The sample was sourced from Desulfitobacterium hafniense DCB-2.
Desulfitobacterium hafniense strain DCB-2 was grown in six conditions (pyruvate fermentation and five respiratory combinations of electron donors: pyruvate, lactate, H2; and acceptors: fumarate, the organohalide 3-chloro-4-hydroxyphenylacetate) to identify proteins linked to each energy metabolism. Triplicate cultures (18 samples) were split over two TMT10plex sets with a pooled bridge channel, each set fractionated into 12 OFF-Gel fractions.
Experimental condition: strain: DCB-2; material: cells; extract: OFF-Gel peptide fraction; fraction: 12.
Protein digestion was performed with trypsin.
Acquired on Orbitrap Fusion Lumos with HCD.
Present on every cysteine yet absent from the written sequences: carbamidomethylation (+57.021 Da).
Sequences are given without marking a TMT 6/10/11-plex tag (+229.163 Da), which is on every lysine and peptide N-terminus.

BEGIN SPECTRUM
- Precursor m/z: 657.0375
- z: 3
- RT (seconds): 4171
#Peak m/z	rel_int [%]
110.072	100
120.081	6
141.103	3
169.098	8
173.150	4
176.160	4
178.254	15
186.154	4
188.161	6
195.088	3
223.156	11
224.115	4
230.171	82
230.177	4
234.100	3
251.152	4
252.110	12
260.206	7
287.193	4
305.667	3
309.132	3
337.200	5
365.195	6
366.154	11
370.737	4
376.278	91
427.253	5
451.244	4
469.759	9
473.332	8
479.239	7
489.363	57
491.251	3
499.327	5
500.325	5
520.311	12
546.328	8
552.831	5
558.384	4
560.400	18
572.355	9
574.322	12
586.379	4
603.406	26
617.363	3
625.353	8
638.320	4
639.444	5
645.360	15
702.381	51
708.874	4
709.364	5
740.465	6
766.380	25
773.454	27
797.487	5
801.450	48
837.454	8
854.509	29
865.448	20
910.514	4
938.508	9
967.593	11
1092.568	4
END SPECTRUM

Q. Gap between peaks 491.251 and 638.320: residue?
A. The gap comes to 147.069. The residue that fits is phenylalanine (F), residue mass 147.068.

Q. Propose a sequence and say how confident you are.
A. GM[Oxidation]GFAGVHIGGHNIK
How sure: 99%

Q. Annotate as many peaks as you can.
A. 376.278 is y1+ | 489.363 is y2+ | 603.406 is y3+ | 740.465 is y4+ | 370.737 is y4++ | 797.487 is y5+ | 854.509 is y6+ | 967.593 is y7+ | 552.831 is y8++ | 287.193 is b1+ | 491.251 is b3+ | 638.320 is b4+ | 709.364 is b5+ | 766.380 is b6+ | 865.448 is b7+ | 586.379 is y3-NH3+ | 427.253 is b3-CH4SO+ | 574.322 is b4-CH4SO+ | 645.360 is b5-CH4SO+ | 702.381 is b6-CH4SO+ | 801.450 is b7-CH4SO+ | 938.508 is b8-CH4SO+ | 837.454 is a7+ | 195.088 is int GH | 223.156 is int HI-CO | 224.115 is int HN-CO | 251.152 is int HI | 252.110 is int HN | 309.132 is int GHN | 365.195 is int HNI | 366.154 is int GGHN | 110.072 is H immonium | 120.081 is F immonium | 230.171 is tag ion

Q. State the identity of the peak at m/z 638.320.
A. What appears at m/z 638.320 is b4+, namely the first 4 residues (GMGF), charge 1+.

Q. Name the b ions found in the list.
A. b1, b3, b4, b5, b6 and b7.

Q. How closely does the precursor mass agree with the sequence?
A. The m/z should be 657.0329 in theory, so the error is +7.0 ppm.